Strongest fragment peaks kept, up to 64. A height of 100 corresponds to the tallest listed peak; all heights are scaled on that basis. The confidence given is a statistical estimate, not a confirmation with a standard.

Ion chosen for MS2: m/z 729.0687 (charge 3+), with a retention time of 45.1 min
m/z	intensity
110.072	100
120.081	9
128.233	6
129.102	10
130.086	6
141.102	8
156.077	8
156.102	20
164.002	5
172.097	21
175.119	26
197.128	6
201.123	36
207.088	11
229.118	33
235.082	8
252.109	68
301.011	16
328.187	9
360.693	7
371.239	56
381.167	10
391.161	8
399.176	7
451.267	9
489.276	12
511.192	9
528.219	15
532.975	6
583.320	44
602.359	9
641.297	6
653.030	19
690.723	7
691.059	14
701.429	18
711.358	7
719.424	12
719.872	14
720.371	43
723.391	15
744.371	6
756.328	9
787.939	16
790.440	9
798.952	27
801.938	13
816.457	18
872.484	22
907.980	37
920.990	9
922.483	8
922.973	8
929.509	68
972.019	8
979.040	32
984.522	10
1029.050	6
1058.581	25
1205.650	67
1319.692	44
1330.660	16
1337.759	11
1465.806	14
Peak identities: y(1) +R = 175.119, y(3) +PV = 371.239, y(5) +PD = 583.320, y(6) +H = 720.371, y(6)(2+) = 360.693, y(13)(2+) = 798.952, y(14)(2+) +F = 872.484, y(15)(2+) +N = 929.509, y(16)(2+) +V = 979.040, y(16)(3+) = 653.030, y(17)(3+) +L = 690.723, b(2) +DL = 229.118, b(3) +V = 328.187, b(11) = 1337.759, b(12) +Q = 1465.806, b(13)(2+) +H = 801.938, b(15)(2+) +PD = 907.980, y(13)-NH3(2+) = 790.440, y(15)-NH3(2+) = 920.990, b(8)-NH3 = 922.483, a(2) = 201.123, prec-NH3(3+) = 723.391, internal PV = 197.128, imm H = 110.072, imm F = 120.081, y(17)(3+) isotope = 691.059
Best candidate: DLVNFPRPVVK[Lactyl]QHPDPVR 80%

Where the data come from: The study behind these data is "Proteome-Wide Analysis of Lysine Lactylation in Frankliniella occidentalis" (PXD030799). This one is from Frankliniella sp. BIOUG14947-G11. Proteins were subjected to digestion with trypsin. The instrument in this experiment was Q Exactive HF; ions were fragmented by HCD.